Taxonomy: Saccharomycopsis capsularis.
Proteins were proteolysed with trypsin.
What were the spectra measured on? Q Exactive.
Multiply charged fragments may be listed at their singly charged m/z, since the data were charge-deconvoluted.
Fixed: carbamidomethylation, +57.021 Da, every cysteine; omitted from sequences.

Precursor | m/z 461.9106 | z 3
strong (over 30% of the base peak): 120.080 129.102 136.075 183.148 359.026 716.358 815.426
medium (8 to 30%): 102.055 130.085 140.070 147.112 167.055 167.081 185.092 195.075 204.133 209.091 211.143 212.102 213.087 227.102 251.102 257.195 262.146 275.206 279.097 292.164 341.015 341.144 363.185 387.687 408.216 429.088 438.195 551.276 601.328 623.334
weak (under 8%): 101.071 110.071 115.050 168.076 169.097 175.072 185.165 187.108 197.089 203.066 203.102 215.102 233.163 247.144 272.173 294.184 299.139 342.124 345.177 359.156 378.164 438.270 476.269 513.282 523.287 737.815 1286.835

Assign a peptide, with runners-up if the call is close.
QTEPIVDYYKK
Assignment confidence: 99%
Competing matches: -

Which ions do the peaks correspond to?
147.112 [y(1) +K], 275.206 [y(2) +K], 438.270 [y(3) +Y], 601.328 [y(4) +Y], 716.358 [y(5) +D], 815.426 [y(6) +V], 408.216 [y(6)++], 513.282 [y(8)++ +PI], 359.156 [b(3) +QTE], 129.102 [y(1)-H2O], 130.085 [y(1)-NH3], 257.195 [y(2)-H2O], 212.102 [b(2)-H2O], 213.087 [b(2)-NH3], 341.144 [b(3)-H2O], 342.124 [b(3)-NH3], 438.195 [b(4)-H2O], 551.276 [b(5)-H2O], 101.071 [a(1)], 378.164 [int. VDY], 102.055 [immonium E], 136.075 [immonium Y]

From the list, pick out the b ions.
b3.